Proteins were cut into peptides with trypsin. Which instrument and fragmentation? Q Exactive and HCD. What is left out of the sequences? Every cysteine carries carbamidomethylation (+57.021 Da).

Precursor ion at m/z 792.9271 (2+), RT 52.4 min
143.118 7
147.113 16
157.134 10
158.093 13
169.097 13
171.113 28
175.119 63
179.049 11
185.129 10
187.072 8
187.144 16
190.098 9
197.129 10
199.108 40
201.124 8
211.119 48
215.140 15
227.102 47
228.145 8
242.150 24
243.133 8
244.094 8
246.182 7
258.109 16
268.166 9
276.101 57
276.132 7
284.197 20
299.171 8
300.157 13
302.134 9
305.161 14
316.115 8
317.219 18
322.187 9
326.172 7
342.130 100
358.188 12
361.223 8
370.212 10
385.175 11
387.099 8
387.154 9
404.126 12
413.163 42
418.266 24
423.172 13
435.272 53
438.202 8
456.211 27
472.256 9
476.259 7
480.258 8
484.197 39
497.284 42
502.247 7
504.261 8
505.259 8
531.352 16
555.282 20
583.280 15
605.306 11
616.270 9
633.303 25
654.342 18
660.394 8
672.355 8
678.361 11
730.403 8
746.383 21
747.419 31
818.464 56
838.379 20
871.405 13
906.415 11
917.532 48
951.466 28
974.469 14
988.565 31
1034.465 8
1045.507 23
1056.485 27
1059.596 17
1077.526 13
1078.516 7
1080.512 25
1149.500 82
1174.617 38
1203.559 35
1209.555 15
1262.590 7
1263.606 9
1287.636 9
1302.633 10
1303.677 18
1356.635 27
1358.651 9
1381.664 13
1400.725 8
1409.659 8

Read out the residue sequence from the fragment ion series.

Precursor at m/z 792.9271 and 2+, hence neutral mass 1583.840 Da.

y series, C-terminal end first, starting from the mass of water plus a proton (19.018):
y1 147.113: +128.095 = K
y2 246.182: +99.069 = V
y3 317.219: +71.037 = A
y4 418.266: +101.047 = T
y5 531.352: +113.086 = L/I
y6 660.394: +129.042 = E
y7 747.419: +87.025 = S
y8 818.464: +71.045 = A
y9 917.532: +99.068 = V
y10 988.565: +71.033 = A
y 1303.677: +315.112 = a mass that would fit E + W
y 1400.725: +97.048 = P
Remaining mass between the last y ion and MH+: 184.12 = a mass that would fit A + L/I

Result: <184.12>P<315.112>AVASELTAVK, incomplete where a mass is shown. Read L as L or I.

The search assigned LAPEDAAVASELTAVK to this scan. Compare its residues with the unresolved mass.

LA weighs 184.121, for the gap of 184.12.
EDA weighs 315.107, for the gap of 315.112.
The peptide's calculated mass is 1583.841 Da.

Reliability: 99%
Assignments: 147.11: y1; 246.18: y2; 317.22: y3; 418.27: y4; 531.35: y5; 660.39: y6; 747.42: y7; 818.46: y8; 917.53: y9; 988.57: y10; 1303.68: y13; 1400.73: y14; 185.13: b2; 730.40: y7-NH3; 157.13: a2
Further peaks fit a co-eluting peptide: ARFEELCQDLFR (2+), giving 175.12: y1; 228.15: b2; 322.19: y2; 435.27: y3; 504.26: b4; 633.30: b5; 678.36: y5; 746.38: b6; 906.42: b7; 951.47: y7; 1080.51: y8; 1149.50: b9; 1209.56: y9; 1262.59: b10; 1356.64: y10; 1409.66: b11